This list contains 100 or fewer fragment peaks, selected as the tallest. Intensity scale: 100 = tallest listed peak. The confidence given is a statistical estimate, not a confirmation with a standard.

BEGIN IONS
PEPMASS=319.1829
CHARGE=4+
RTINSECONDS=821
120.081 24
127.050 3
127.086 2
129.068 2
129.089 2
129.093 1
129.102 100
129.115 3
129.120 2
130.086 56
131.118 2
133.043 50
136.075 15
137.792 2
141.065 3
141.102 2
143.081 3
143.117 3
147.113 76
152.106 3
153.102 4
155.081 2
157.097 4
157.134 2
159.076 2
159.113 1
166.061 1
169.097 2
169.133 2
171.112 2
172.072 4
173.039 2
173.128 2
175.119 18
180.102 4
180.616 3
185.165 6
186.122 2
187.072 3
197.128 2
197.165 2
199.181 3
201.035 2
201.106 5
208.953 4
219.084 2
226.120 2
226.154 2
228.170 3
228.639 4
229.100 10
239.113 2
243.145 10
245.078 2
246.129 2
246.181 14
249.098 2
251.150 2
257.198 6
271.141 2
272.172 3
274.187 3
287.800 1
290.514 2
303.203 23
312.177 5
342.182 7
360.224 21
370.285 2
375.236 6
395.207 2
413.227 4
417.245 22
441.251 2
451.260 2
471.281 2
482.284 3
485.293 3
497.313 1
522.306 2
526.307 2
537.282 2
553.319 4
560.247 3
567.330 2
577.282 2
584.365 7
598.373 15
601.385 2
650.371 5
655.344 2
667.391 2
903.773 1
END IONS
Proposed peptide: KKPMLVC[Carbamidomethyl]GGGVK
Conf.: confident, 99%
Not ruled out: nothing close
Chemical formula: C55H100N16O14S2
Monoisotopic mass: 1272.7046 Da
Precursor mass error: -1.7 ppm
Matched intensity: 67%
Order taken from the database: P3-M4
Matched peaks:
m/z 129.102: b2^2+
m/z 130.086: y1-NH3
m/z 133.043: immonium C(cam)
m/z 147.113: y1
m/z 152.106: y3^2+
m/z 157.097: internal-GV
m/z 172.072: internal-GGG
m/z 180.616: y4^2+
m/z 201.106: internal-PM-CO
m/z 226.154: internal-KP
m/z 228.170: y2-H2O
m/z 229.100: internal-PM
m/z 243.145: b4^2+
m/z 246.181: y2
m/z 257.198: b2
m/z 271.141: internal-GGGV
m/z 303.203: y3
m/z 342.182: internal-PML
m/z 360.224: y4
m/z 417.245: y5
m/z 441.251: internal-PMLV
m/z 485.293: b4
m/z 560.247: y6-NH3
m/z 577.282: y6
m/z 598.373: b5

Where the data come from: The proteins underwent trypsin digestion. The mass spectrometer used was Q Exactive HF, with HCD as the fragmentation method.